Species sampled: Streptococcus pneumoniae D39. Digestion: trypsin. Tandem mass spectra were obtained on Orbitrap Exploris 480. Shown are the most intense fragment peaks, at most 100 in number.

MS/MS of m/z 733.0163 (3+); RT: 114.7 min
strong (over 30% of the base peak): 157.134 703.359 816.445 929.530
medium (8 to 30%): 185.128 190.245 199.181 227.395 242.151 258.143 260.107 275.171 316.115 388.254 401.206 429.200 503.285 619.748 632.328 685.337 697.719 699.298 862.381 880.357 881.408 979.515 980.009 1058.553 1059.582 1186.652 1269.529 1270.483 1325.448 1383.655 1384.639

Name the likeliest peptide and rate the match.
AIDENSSYMQEIIAEDIQK [0.99]

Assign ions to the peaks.
y2 at 275.171, y3 at 388.254, y4 at 503.285, y5 at 632.328, y6 at 703.359, y7 at 816.445, y8 at 929.530, y9 at 1058.553, y10 at 1186.652, b2 at 185.128, b4 at 429.200, b8 at 880.357, y2-NH3 at 258.143, b7-H2O at 699.298, a2 at 157.134, a4 at 401.206, internal-IQ at 242.151, internal-MQ at 260.107, internal-AED at 316.115